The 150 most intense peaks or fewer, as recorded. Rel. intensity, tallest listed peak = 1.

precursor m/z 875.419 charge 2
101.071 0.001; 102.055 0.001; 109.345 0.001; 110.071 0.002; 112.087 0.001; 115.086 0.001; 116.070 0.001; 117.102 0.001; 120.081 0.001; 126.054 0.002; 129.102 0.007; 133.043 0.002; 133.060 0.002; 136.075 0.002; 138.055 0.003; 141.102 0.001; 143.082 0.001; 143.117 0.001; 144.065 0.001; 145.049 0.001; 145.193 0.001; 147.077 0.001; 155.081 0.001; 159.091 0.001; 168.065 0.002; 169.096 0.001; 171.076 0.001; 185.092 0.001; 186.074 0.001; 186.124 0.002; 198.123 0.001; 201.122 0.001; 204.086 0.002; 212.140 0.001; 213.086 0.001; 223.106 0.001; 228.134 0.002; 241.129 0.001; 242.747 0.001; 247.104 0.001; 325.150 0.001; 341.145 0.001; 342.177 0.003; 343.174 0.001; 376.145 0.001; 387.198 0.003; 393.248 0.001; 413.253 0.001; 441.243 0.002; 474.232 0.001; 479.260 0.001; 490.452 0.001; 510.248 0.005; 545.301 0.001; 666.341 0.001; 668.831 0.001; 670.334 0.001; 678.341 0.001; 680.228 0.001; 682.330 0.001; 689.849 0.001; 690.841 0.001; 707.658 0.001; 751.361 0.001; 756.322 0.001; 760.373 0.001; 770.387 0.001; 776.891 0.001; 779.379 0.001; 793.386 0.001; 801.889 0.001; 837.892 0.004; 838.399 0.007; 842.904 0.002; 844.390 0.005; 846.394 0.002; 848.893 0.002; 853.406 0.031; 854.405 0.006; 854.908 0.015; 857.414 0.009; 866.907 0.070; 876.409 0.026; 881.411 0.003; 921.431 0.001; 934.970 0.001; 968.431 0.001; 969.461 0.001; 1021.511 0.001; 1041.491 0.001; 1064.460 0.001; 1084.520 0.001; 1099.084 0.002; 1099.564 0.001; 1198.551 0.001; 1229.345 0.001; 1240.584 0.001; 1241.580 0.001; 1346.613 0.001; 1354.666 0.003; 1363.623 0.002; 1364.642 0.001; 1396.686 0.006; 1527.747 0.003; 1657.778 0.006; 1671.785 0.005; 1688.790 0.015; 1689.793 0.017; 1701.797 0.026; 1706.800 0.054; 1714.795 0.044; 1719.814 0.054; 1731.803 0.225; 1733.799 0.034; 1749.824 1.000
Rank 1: [+42.0106]-STRSVSSSSYRRMFG (tentative)
Observed mass: 1748.823 Da
Peaks accounted for:
mz,ion
102.06,a1
112.09,imm. R-17
120.08,imm. F
136.08,imm. Y
213.09,b2-18
223.11,y2
387.20,b3
474.23,b4
510.25,y4
666.34,y5
682.33,y12^2+
689.85,b12-18^2+
751.36,y13-18^2+
760.37,y13^2+
801.89,y14-18^2+
837.89,b14^2+
838.40,b14^2+ M+1
866.91,prec-17^2+
921.43,b9
1240.58,b11
1241.58,b11 M+1
1346.61,y12-17
1363.62,y12
1396.69,b12
1527.75,b13
1657.78,b14-17
1749.82,prec
Another precursor seems to contribute: VQNVIDC[+57.0215]GNAGSC[+57.0215]EGGN, 2+, precursor 875.86. Ions: y1 133.06, b2 228.13, y3 247.10, b3 342.18, y4 376.15, b4 441.24, y7 680.23

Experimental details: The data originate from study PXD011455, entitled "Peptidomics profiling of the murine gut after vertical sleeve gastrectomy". The analysed material came from Mus musculus. Recorded for this sample: extract: 80% acetonitrile supernatant, HLB solid phase extraction, reduced and alkylated peptides. Digestion protocol: none (no protease). Spectra were acquired on Q Exactive.